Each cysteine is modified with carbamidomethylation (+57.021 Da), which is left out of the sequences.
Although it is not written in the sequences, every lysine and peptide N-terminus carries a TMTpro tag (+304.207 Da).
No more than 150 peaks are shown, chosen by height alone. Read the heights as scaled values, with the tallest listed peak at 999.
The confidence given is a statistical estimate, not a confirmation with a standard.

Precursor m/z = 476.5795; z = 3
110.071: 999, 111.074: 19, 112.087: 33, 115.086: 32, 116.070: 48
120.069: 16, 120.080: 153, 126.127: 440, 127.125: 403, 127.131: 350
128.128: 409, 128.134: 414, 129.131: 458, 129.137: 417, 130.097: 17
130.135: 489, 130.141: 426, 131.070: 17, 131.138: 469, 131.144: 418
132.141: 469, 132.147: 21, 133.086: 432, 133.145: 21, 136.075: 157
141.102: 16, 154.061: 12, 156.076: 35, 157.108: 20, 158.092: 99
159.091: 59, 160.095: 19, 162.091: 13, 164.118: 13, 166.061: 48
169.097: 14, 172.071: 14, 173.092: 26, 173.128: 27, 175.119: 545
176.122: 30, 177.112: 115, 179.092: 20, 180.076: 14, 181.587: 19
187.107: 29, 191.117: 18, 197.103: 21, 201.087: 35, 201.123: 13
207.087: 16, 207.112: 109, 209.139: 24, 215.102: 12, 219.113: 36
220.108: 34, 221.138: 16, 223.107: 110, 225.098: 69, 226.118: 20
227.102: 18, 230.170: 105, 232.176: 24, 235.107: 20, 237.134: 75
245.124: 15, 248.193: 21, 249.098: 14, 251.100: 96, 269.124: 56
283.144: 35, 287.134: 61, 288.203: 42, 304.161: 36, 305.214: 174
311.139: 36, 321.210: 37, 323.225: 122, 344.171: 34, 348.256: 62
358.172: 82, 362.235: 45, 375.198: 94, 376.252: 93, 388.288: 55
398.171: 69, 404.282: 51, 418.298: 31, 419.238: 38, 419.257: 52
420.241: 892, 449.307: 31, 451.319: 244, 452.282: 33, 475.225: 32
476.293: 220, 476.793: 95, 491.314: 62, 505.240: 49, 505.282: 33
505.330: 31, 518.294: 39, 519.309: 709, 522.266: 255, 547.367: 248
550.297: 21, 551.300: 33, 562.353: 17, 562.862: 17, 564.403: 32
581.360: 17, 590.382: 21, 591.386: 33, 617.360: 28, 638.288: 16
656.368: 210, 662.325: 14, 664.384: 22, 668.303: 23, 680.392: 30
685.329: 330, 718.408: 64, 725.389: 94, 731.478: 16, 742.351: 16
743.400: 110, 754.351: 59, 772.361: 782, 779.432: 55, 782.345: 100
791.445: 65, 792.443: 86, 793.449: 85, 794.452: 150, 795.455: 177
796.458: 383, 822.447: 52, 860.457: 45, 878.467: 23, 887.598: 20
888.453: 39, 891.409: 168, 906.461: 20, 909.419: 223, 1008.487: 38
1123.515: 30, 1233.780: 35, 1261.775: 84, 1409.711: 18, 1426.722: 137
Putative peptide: N(+0.98)VHSYFAER [99%]
Chemical formula: C58[13C]7H95N15[15N]2O19; Theoretical neutral mass: 1426.7166 Da; Mass error: +0.1 ppm; Share of listed intensity explained: 71%; Neutral mass: 1426.717 Da
Peak labels: imm H at 110.07, imm H 13C at 111.07, imm R-NH3 at 112.09, imm F at 120.08, reporter at 126.13, reporter at 127.13, reporter at 127.13, reporter at 128.13, reporter at 128.13, reporter at 129.13, reporter at 129.14, reporter at 130.14, reporter at 130.14, reporter at 131.14, reporter at 131.14, reporter at 132.14, reporter at 132.15, reporter at 133.15, imm Y at 136.08, y1-H2O at 157.11, y1-NH3 at 158.09, internal AE-CO at 173.09, y1 at 175.12, y1 13C at 176.12, internal FA-CO at 191.12, internal HS-CO at 197.10, internal AE at 201.09, internal HS-H2O at 207.09, internal VH-CO at 209.14, internal FA at 219.11, internal SY-CO at 223.11, internal HS at 225.10, internal VH at 237.13, internal SY at 251.10, internal YF-CO at 283.14, y2-NH3 at 287.13, y2 at 304.16, tag ion at 305.21, internal YF at 311.14, y3-NH3 at 358.17, y3 at 375.20, internal SYF at 398.17, b1 at 420.24, a2 at 491.31, y4-NH3 at 505.24, b2 at 519.31, y4 at 522.27, b3 at 656.37, y5-NH3 at 668.30, y5 at 685.33, b4-H2O at 725.39, b4 at 743.40, y6-H2O at 754.35, y6 at 772.36, a5 at 878.47, b5-H2O at 888.45, y7-H2O at 891.41, b5 at 906.46, y7 at 909.42, y8 at 1008.49

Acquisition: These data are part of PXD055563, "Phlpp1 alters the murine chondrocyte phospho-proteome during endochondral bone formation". The sample was taken from Mus musculus. Experimental condition: material: chondrocytes; extract: total protein (unenriched); fraction: 11. Digestion was done with trypsin. The instrument was Orbitrap Fusion Lumos.